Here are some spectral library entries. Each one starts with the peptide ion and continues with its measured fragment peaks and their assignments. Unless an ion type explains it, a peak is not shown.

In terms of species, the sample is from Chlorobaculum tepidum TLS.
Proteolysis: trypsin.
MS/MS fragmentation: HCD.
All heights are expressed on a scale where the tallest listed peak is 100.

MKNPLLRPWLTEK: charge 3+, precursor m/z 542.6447
183.149 9 PL-CO internal
211.143 4 PL internal
212.102 5 NP internal
231.097 3 TE internal
243.116 8 b_2-NH3
243.144 5 KN internal
258.144 21 y_2-H2O
260.142 23 b_2
276.155 12 y_2
284.139 5 PW internal
325.187 6 NPL internal
357.158 6 b_3-NH3
374.186 27 b_3
377.203 20 y_3
480.327 4 PLLR internal
490.287 5 y_4
498.962 7 y_12+++
521.805 4 y_8++
536.969 4 prec-NH3+++
617.868 7 y_10-H2O++
626.874 100 y_10++
667.380 4 b_11-NH3++
674.891 8 y_11-H2O++
675.384 19 y_11-NH3++
683.895 92 y_11++
747.943 24 y_12++
763.459 5 PLLRPW internal
773.419 13 y_6
929.518 5 y_7
1042.603 13 y_8
1155.692 10 y_9
1252.740 20 y_10
Chance of being right: 99%

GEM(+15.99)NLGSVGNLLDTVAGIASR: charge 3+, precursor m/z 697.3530
187.072 7 b_2
199.180 13 LL-CO internal
201.123 7 TV internal
217.082 7 DT internal
227.175 8 LL internal
229.118 7 LD internal
262.086 10 M(+15.99)N internal
285.156 9 NLG internal
333.189 9 y_3
334.107 7 b_3
503.294 48 y_5
533.240 9 a_5
544.208 9 b_5-NH3
561.235 16 b_5
574.331 100 y_6
673.399 18 y_7
774.448 30 y_8
804.350 7 b_8
871.459 9 y_9-H2O
889.474 69 y_9
1002.556 41 y_10
1088.503 7 b_11
Chance of being right: 99%

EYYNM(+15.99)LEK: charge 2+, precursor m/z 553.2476
258.144 33 y_2-H2O
265.118 100 a_2
275.102 11 b_2-H2O
276.154 21 y_2
293.112 8 b_2
389.239 34 y_3
407.194 13 y_6++
472.276 15 y_4-CH4SO
536.276 21 y_4
586.319 41 y_5-CH4SO
633.292 11 y_5-NH3
650.317 62 y_5
699.243 24 b_5-H2O
749.379 48 y_6-CH4SO
813.380 48 y_6
Chance of being right: 99%